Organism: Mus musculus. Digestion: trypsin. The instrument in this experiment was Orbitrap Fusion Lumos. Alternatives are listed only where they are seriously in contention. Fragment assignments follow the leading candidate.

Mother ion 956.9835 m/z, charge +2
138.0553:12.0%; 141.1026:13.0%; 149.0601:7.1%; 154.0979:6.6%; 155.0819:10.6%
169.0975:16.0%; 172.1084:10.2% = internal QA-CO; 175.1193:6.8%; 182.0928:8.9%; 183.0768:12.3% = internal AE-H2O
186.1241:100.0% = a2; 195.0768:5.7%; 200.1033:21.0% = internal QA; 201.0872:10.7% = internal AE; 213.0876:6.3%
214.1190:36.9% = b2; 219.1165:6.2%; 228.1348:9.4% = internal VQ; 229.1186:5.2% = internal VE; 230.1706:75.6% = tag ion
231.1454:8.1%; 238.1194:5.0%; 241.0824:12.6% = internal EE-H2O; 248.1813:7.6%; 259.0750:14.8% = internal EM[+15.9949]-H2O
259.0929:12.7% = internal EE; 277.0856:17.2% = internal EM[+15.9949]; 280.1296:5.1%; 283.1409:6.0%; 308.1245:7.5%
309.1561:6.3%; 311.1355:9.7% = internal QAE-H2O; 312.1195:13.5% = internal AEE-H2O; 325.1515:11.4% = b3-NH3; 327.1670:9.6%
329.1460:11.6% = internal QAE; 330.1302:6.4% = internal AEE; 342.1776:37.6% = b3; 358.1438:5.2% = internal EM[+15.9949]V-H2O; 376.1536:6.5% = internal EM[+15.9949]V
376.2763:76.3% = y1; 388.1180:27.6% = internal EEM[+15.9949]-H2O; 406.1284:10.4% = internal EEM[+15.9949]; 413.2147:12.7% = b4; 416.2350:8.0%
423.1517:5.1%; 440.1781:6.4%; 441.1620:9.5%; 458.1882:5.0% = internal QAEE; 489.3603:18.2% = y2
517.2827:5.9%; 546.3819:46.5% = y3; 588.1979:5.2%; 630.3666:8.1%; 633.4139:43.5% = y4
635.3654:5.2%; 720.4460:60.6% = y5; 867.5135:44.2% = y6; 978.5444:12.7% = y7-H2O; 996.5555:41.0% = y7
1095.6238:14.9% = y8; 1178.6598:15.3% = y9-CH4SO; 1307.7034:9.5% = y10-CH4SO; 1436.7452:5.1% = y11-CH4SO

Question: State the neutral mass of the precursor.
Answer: 1911.952 Da, found by subtracting 1.00728 from the m/z and multiplying the difference by 2.

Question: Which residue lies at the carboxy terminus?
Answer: It is lysine (K).

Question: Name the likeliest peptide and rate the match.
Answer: NVQAEEM[+15.9949]VEFSSGLK[+229.1629] [0.99]

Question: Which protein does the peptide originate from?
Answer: ATP synthase F(1) complex subunit alpha, mitochondrial (Atp5f1a, Q03265), residues 89 to 103.

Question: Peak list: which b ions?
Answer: b2, b3 and b4.

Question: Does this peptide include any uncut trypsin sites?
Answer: Zero.

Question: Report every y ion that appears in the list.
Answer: y1, y2, y3, y4, y5, y6, y7 and y8.